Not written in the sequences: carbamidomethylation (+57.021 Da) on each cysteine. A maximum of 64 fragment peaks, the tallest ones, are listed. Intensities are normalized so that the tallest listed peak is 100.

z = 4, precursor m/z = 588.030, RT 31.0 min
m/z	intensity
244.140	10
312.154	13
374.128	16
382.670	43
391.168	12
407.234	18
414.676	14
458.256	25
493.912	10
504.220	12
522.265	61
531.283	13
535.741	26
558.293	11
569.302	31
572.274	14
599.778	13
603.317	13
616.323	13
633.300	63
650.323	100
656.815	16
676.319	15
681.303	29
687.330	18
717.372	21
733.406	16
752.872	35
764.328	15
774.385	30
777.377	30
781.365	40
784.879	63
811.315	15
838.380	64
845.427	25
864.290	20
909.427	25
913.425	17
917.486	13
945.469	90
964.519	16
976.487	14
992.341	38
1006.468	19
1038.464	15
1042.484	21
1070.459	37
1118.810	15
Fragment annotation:
407.234: y(3)
522.265: y(4)
650.323: y(5)
781.365: y(6)
838.380: y(7)
909.427: y(8)
1038.464: y(9)
681.303: b(6)
414.676: b(7)++
1070.459: b(9)
535.741: b(9)++
599.778: b(10)++
784.879: b(14)++
633.300: y(5)-NH3
764.328: y(6)-NH3
382.670: y(6)-NH3++
774.385: y(7)-CH4SO
845.427: y(8)-CH4SO
752.872: y(13)-NH3++
811.315: b(7)-NH3
1006.468: b(9)-CH4SO
504.220: NEM[Oxidation]I internal
Call: KDHGNEM[Oxidation]IEKLEAGMQDM[Oxidation]LK - 0.99
Modifications: oxidation on M7 and oxidation on M18; Intensity explained: 59%; Observed mass: 2348.091 Da; Residues whose order the peaks leave open: K1-E6, I8-E9, M18-K20

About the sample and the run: In terms of species, the sample is from Arabidopsis thaliana. Conditions of this sample: strain: Col-0; time: 2.5 weeks growth; medium: soil, 16 hour photoperiod. Proteins were digested with trypsin. MS instrument: Q Exactive.